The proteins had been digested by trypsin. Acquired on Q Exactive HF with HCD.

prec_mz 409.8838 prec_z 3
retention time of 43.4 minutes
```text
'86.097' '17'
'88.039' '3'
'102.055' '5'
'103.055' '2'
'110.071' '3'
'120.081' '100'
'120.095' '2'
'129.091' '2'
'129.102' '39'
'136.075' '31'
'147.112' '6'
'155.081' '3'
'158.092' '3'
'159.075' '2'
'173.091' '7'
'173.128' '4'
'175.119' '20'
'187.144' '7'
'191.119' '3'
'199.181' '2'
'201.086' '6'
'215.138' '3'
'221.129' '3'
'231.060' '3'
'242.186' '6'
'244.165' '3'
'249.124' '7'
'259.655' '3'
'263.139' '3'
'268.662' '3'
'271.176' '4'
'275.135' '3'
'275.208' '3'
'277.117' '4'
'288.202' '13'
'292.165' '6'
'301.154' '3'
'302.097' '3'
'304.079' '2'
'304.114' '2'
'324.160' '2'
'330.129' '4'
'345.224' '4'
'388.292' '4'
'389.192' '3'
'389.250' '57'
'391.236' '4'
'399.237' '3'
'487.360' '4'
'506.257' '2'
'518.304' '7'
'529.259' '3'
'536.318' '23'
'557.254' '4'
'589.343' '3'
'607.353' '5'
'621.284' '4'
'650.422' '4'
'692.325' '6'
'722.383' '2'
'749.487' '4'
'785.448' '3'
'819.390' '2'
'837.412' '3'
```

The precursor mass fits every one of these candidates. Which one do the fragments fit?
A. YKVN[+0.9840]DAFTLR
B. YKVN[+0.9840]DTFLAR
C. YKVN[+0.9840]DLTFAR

Answer: A, YKVN[+0.9840]DAFTLR.

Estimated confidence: 98%
Peak identities:
immonium L/I	86.097
immonium D	88.039
immonium F	120.081
immonium Y	136.075
y1-NH3	158.092
y1	175.119
internal TL-CO	187.144
internal TL	215.138
internal FT-CO	221.129
internal N[+0.9840]D	231.060
internal FT	249.124
y4-H2O^2	259.655
y4^2	268.662
y2-NH3	271.176
b2-NH3	275.135
y2	288.202
b2	292.165
internal N[+0.9840]DA	302.097
internal VN[+0.9840]D	330.129
y3	389.250
b3	391.236
b4	506.257
y4-H2O	518.304
y4	536.318
y5-H2O	589.343
y5	607.353
b5	621.284
b6	692.325
y6	722.383
y7-H2O	819.390
y7	837.412